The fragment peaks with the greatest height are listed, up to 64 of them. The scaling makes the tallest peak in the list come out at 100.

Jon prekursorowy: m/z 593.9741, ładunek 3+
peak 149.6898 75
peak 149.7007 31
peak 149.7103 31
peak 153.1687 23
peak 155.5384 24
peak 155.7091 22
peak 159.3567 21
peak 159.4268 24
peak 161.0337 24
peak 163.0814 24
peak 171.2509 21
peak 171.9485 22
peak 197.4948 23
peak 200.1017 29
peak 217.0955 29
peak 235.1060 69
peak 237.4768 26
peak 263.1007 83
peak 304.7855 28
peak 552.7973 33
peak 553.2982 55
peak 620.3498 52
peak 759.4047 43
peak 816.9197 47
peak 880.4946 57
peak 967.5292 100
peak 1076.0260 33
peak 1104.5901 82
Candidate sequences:
* FDAQTLHSFIQAVFR (prob. 0.90)
Calculated mass: 1778.9104 Da | Precursor mass error: -5.6 ppm | Matched intensity: 53% | Cleavages seen: 6 of 14 | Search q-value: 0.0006 | Residues whose order the peaks leave open: A3-L6, F9-I10, Q11-R15
Fragment matches: 200.1017 int(AQ), 235.1060 a2+, 263.1007 b2+, 552.7973 y9++, 620.3498 y5+, 759.4047 y13++, 816.9197 y14++, 880.4946 y7+, 967.5292 y8+, 1104.5901 y9+

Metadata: Enzyme used for proteolysis: trypsin. Fragmentation: HCD; instrument: Orbitrap Fusion Lumos.